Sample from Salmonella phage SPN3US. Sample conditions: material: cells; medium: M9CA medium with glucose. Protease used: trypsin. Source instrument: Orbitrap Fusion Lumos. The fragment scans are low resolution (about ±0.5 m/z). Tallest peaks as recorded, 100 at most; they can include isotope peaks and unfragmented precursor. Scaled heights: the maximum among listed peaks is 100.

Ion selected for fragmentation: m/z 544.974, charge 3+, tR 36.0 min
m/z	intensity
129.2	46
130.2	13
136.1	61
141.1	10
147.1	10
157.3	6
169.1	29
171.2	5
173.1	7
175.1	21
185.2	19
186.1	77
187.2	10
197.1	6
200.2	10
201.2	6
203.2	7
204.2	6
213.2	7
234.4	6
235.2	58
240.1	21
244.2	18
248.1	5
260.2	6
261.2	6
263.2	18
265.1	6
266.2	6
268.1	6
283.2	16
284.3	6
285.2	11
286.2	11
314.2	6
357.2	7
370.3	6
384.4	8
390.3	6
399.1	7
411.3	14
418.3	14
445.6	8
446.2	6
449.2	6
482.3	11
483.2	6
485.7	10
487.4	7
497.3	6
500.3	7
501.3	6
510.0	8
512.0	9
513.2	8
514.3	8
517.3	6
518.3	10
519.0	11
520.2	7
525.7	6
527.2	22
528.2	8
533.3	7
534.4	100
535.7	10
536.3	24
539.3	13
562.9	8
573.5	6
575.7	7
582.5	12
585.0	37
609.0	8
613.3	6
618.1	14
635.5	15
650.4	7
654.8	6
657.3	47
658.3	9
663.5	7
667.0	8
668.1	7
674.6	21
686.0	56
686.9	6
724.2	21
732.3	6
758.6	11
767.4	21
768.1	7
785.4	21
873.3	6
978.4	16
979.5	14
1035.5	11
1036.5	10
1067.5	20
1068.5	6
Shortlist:
1) VYTTTPK(+57.02)KPNSALR, 0.85
PTMs: carbamidomethylation on K7
Formula: C72H121N21O22
Intensity explained: 37%
Backbone bonds with an ion: 10 of 13
Observed mass: 1631.900 Da
Residues the ladder does not order: P9-N10, S11-L13
Identified fragments:
  534.4 y9²⁺
  136.1 imm(Y)
  235.2 a2
  686.0 y12²⁺
  657.3 y6
  585.0 y10²⁺
  175.1 y1
  785.4 y7
  767.4 y13²⁺ or y7-H2O
  1067.5 y9
  263.2 b2
  635.5 y11²⁺
  539.3 precursor-H2O³⁺
  485.7 y8²⁺
  658.3 y6+i
  512.0 y13³⁺
  446.2 y4
  1068.5 y9+i